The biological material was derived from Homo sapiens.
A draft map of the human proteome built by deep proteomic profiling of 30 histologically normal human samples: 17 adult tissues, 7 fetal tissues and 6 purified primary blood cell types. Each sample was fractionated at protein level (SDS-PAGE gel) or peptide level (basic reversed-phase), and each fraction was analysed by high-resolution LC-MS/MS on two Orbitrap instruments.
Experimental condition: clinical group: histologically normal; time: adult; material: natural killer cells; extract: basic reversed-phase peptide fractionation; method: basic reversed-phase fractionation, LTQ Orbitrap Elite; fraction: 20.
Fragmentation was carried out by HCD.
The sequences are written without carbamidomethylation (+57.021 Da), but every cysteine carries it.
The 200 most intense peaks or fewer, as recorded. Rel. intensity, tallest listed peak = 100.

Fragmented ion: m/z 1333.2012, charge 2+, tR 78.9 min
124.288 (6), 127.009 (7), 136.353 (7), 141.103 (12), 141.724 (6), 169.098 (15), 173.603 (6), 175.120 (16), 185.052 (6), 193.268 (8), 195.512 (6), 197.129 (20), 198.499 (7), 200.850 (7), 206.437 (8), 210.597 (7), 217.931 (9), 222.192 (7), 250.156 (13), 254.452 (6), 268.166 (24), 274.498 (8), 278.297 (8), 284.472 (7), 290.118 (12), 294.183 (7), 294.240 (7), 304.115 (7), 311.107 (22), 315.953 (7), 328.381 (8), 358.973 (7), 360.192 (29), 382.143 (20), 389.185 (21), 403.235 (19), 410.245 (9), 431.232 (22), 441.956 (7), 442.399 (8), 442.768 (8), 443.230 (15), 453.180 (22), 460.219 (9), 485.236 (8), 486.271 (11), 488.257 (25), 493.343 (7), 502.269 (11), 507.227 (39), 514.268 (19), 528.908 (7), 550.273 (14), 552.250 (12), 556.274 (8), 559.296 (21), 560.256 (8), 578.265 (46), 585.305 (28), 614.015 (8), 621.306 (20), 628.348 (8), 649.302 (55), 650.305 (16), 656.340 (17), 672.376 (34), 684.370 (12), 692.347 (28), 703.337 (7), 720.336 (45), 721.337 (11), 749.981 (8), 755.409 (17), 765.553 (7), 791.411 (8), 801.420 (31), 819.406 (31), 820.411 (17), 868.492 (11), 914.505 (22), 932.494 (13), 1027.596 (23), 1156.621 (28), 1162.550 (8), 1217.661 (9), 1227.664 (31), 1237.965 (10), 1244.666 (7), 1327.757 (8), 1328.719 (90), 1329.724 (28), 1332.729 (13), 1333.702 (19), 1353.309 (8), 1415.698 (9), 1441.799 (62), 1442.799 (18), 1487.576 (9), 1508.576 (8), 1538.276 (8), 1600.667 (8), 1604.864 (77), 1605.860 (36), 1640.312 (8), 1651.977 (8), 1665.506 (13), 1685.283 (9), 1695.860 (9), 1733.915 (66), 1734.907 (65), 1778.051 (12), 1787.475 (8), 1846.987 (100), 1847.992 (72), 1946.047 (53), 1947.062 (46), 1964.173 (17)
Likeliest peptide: APVYM[Oxidation]AAVLEYLTAEILELAGNAAR (confident, 99%)
Mods: oxidation on M5 | Chemical formula: C120H193N29O37S | Intensity explained: 75% | Bonds covered: 20 of 24 | Observed mass: 2664.388 Da | Residues whose order the peaks leave open: A1-P2, G21-A24
What each peak is: [(1846.987, "y17"), (1328.719, "y13"), (1604.864, "y15"), (1847.992, "y17 isotope"), (1733.915, "y16"), (1734.907, "y16 isotope"), (1441.799, "y14"), (649.302, "b6"), (1946.047, "y18"), (578.265, "b5"), (1947.062, "y18 isotope"), (720.336, "b7"), (507.227, "internal-PVYM[Oxidation]"), (1605.860, "y15 isotope"), (672.376, "y7"), (1227.664, "y12"), (819.406, "b8"), (801.420, "y8"), (360.192, "internal-PVY"), (1156.621, "y11"), (1329.724, "y13 isotope"), (692.347, "a7"), (585.305, "b6-CH4SO"), (488.257, "y5"), (268.166, "b3"), (1027.596, "y10"), (914.505, "y9"), (453.180, "internal-YM[Oxidation]AA"), (431.232, "b4"), (311.107, "internal-YM[Oxidation]"), (559.296, "y6"), (389.185, "internal-M[Oxidation]AAV"), (382.143, "internal-YM[Oxidation]A"), (621.306, "a6"), (197.129, "internal-PV"), (403.235, "a4"), (514.268, "b5-CH4SO"), (1442.799, "y14 isotope"), (820.411, "b8 isotope"), (755.409, "b8-CH4SO"), (656.340, "y13-NH3++"), (175.120, "y1"), (650.305, "b6 isotope"), (169.098, "b2"), (550.273, "a5"), (932.494, "b9"), (250.156, "b3-H2O"), (141.103, "a2"), (290.118, "internal-M[Oxidation]AA"), (721.337, "b7 isotope"), (868.492, "b9-CH4SO"), (791.411, "a8"), (560.256, "b5-H2O")]